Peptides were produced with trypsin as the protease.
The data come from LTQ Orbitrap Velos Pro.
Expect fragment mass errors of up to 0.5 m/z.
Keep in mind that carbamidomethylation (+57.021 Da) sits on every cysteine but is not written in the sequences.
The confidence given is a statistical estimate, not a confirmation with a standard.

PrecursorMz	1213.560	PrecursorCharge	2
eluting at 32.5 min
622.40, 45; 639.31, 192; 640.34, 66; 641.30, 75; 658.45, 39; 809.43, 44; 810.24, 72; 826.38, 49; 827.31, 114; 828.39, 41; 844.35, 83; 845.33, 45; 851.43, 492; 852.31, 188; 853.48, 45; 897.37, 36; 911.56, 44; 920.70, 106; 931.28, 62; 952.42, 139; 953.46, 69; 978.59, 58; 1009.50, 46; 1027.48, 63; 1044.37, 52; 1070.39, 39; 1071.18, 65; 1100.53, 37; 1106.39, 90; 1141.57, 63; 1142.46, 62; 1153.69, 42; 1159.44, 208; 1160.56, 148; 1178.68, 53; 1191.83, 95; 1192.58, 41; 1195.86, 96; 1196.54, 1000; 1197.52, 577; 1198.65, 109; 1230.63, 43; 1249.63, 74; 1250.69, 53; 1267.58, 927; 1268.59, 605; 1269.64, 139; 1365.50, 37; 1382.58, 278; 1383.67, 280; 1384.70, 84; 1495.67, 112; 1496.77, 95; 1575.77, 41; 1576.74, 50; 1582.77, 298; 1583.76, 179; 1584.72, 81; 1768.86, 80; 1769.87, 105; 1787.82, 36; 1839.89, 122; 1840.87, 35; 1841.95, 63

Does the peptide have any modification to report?
No.

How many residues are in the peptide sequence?
Peptide length = 22 residues.

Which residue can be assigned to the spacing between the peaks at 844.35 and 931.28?
They sit 86.93 apart, and that matches serine (S) (residue mass 87.03).

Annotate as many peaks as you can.
y5	639.31
y7 +PD	851.43
y8 +T	952.42
y10 +PF	1196.54
y11 +A	1267.58
y12 +D	1382.58
y13 +I	1495.67
y14 +S	1582.77
y15 +W	1768.86
y16 +A	1839.89
y16++	920.70
y19++ +NAD	1070.39
y20++ +A	1106.39
b8	844.35
b9 +S	931.28
b10 +I	1044.37
b11 +D	1159.44
b12 +A	1230.63
b15 +PFT	1575.77
b17 +PD	1787.82
y10-H2O	1178.68
y11-H2O	1249.63
y12-NH3	1365.50
b7-NH3	641.30
b8-H2O	826.38
b8-NH3	827.31
b10-NH3	1027.48
b11-H2O	1141.57
b17-H2O	1769.87
b8-NH3 13C	828.39
b8 13C	845.33
y7 13C	852.31
y8 13C	953.46
b11 13C	1160.56
y10 13C	1197.52
y11-H2O 13C	1250.69
y11 13C	1268.59
y12 13C	1383.67
y13 13C	1496.77
y14 13C	1583.76
y16 13C	1840.87

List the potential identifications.
TNANADAWSIDAPFTPDQQAHR - 0.99

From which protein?
Protease 4 (sppA, A0AA44LKH5), residues 468 to 489; the same sequence is also encoded elsewhere (other genes: 1).

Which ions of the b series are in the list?
b8, b9, b10, b11, b12, b15 and b17.

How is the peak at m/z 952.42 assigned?
The ion y8 gives the peak at m/z 952.42; it corresponds to the last 8 residues (TPDQQAHR), charge 1+.

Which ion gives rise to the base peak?
The peak at m/z 1196.54 is y10: the last 10 residues (PFTPDQQAHR), charge 1+.